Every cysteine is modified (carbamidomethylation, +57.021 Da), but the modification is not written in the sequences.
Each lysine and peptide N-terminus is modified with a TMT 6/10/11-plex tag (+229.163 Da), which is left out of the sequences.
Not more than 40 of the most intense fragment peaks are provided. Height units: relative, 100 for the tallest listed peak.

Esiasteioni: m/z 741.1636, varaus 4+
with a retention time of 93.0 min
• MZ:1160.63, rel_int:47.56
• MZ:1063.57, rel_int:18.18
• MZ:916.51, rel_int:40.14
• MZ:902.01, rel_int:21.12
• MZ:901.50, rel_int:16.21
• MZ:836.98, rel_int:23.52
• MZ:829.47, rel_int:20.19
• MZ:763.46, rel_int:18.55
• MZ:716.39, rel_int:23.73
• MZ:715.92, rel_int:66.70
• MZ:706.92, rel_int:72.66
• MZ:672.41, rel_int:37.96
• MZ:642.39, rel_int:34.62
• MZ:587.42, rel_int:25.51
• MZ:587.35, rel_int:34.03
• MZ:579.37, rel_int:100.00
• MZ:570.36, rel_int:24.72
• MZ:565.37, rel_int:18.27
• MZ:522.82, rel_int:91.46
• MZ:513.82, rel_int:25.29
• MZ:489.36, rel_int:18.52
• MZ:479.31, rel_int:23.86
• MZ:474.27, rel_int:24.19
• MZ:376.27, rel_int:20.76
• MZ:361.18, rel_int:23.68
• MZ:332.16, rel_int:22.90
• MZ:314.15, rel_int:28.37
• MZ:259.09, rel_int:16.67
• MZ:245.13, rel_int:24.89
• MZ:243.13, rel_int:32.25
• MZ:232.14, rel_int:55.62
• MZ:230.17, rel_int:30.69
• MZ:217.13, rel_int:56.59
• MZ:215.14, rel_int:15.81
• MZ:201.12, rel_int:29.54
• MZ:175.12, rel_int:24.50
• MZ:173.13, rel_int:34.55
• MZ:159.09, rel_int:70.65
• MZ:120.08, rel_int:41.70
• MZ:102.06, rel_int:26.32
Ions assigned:
  175.12 y1 +R
  232.14 y2 +G
  361.18 y3 +E
  474.27 y4 +I
  587.35 y5 +L
  716.39 y6 +E
  829.47 y7 +I
  916.51 y8 +S
  1063.57 y9 +F
  1160.63 y10 +P
  587.42 b1 +K
  479.31 b5^2+
  522.82 b6^2+ +S
  579.37 b7^2+ +L
  672.41 b8^2+ +W
  715.92 b9^2+ +S
  836.98 b11^2+ +LE
  513.82 b6-18^2+
  570.36 b7-18^2+
  706.92 b9-18^2+
  763.46 b10-18^2+
  173.13 internal SL-28
  201.12 internal SL
  215.14 internal LE-28
  217.13 internal PF-28
  243.13 internal LE
  245.13 internal PF
  314.15 internal PFS-18
  332.16 internal PFS
  102.06 immonium E
  120.08 immonium F
  159.09 immonium W
  230.17 whole tag
Sequence: KPSSVSLWSLEQPFSIELIEGR selected as M+1, low, 55%; else KPSSVSLWSLEQ(deam)PFSIELIEGR, very low, 35%
The extra dalton could be deamidation or an isotope peak.

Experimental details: This sample is of Mus musculus origin. Sample conditions: material: CD4+ T cell blasts; extract: streptavidin affinity purification; mixed: p110δ-AviTag vs control pull-down, unstimulated vs TCR-stimulated. The proteins were cleaved with trypsin. Instrument and fragmentation method: Q Exactive Plus, HCD.